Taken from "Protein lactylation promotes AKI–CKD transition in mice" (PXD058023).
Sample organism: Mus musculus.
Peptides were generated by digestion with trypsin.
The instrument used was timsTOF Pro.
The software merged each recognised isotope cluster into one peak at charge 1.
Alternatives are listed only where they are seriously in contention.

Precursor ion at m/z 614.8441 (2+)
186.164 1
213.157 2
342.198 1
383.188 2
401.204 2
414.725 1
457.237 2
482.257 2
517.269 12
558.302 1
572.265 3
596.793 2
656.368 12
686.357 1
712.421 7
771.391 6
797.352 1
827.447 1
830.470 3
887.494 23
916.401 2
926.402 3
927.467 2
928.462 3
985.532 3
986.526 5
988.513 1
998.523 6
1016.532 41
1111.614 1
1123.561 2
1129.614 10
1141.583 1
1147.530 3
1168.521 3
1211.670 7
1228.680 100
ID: VIEGK[hydroxyisobutyryl]VDQVR
Confidence in the match: 90%
Molecular formula: C53H93N15O18; Theoretical neutral mass: 1227.6823 Da; Intensity explained: 76%; Backbone bonds with an ion: 6 of 9; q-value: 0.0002; Neutral mass: 1227.674 Da
Peak labels:
517.269,y4
830.470,y6
887.494,y7
1016.532,y8
1129.614,y9
213.157,b2
342.198,b3
712.421,b6
827.447,b7
998.523,y8-H2O
1111.614,y9-H2O
1228.680,prec
383.188,int(EGK[hydroxyisobutyryl]-H2O)
401.204,int(EGK[hydroxyisobutyryl])